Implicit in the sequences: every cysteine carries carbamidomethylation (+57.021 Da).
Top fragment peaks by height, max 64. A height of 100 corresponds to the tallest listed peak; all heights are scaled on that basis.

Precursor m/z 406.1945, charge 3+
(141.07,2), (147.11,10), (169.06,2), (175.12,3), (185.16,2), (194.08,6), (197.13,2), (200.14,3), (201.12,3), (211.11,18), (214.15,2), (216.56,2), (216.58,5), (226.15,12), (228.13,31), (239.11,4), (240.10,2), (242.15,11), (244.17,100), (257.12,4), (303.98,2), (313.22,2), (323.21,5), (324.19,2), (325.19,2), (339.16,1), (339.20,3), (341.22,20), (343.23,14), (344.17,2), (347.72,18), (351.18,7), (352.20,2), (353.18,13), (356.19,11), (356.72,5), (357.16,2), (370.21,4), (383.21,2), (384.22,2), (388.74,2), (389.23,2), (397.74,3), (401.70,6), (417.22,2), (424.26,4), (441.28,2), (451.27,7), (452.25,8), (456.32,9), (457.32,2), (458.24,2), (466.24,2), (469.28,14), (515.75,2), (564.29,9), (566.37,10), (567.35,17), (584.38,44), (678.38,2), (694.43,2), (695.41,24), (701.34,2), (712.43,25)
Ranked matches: {"EGDLTHFNQR": 0.90}
Modified residues: none; Error: -1.3 ppm; Cleavages seen: 7 of 9; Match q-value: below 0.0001; Taxon: Bos taurus; Measured neutral mass: 1215.562 Da; Residues the ladder does not order: E1-G2, N8-Q9
Ions assigned: 169.06 b2-18, 175.12 y1, 351.18 y5^2, 401.70 y6^2, 417.22 y3, 458.24 y7^2, 515.75 y8^2, 564.29 y4, 701.34 y5
Another precursor seems to contribute: VQQLVPK, 2+, precursor 406.25. Ions: 147.11 y1, 228.13 b2, 244.17 y2, 343.23 y3, 356.19 b3, 456.32 y4, 469.28 b4, 584.38 y5, 712.43 y6

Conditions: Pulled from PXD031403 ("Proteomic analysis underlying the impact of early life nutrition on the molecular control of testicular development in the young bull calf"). Sample species: Bos taurus. Experimental condition: material: testes parenchyma. Protease for the digest: trypsin. Instrument: Q Exactive, HCD.